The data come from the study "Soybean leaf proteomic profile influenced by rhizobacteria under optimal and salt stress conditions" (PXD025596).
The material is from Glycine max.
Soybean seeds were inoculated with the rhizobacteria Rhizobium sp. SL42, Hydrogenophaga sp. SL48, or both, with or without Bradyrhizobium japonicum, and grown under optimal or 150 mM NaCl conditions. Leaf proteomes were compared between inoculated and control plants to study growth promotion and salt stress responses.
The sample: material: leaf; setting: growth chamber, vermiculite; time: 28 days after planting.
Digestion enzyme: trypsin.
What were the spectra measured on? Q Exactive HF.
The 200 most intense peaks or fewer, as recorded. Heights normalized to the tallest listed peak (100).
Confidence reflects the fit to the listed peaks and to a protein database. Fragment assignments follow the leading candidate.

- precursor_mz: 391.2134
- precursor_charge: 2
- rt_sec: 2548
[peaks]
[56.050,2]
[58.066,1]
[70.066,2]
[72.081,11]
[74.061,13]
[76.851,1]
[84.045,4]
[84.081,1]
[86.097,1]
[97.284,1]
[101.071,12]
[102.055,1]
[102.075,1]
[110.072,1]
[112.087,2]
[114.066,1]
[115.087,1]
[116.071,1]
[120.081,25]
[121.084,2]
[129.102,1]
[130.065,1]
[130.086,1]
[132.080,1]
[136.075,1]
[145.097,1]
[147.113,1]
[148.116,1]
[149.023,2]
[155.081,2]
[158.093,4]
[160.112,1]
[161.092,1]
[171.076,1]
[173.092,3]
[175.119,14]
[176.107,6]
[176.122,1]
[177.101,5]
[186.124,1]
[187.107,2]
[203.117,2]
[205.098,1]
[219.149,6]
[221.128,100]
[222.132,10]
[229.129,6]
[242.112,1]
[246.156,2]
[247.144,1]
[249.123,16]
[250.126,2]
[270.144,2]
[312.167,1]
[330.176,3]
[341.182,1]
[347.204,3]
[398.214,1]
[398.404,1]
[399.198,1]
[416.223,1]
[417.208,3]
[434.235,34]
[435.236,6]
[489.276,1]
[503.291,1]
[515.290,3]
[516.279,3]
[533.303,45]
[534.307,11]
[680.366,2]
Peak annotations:
175.119	y1 +R
246.156	y2 +A
347.204	y3 +T
434.235	y4 +S
533.303	y5 +V
680.366	y6 +F
249.123	b2 +TF
158.093	y1-NH3
229.129	y2-NH3
416.223	y4-H2O
515.290	y5-H2O
516.279	y5-NH3
417.208	b4-H2O
74.061	a1
221.128	a2
145.097	TA-CO internal
155.081	TA-H2O internal
173.092	TA internal
187.107	VS internal
219.149	FV-CO internal
247.144	FV internal
72.081	immonium V
112.087	immonium R-NH3
120.081	immonium F
121.084	immonium F+i
176.122	y1+i
222.132	a2+i
250.126	b2+i
435.236	y4+i
534.307	y5+i
Proposed sequence: TFVSTAR
Confidence: firm
Mods: none
Mass error: -1.0 ppm
Intensity explained: 85%
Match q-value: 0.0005
Observed mass: 780.412 Da